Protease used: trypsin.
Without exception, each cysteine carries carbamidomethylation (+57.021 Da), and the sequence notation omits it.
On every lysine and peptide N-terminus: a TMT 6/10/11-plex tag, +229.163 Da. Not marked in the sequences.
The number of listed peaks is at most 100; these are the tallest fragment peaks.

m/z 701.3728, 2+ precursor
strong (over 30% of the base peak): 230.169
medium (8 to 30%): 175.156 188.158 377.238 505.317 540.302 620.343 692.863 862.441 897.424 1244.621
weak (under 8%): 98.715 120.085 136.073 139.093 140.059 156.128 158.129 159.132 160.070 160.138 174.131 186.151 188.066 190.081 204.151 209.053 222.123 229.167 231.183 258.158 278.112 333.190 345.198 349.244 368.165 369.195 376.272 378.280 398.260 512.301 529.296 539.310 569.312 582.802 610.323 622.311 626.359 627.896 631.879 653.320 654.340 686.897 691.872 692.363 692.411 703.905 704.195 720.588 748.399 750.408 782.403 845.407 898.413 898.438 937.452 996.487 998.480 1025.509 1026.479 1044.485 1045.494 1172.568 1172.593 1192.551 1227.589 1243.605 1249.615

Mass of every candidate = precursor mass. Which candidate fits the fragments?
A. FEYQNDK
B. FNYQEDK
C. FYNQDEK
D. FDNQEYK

The peptide is FYNQDEK (C). Count of matched b and y ions: 4 for A, 8 for B, 12 for C and 4 for D.

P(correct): 99%
What each peak is:
ion	m/z
intact tag	230.169
precursor-NH3++	692.863
y2	505.317
b5	897.424
b1	377.238
y5	862.441
b2	540.302
y3	620.343
y4	748.399
immonium Y	136.073
y6	1025.509
a1	349.244
y1	376.272
b6	1026.479
b3	654.340
a2	512.301
precursor-H2O++	692.363
b4	782.403
a6	998.480
a3	626.359
y5-NH3	845.407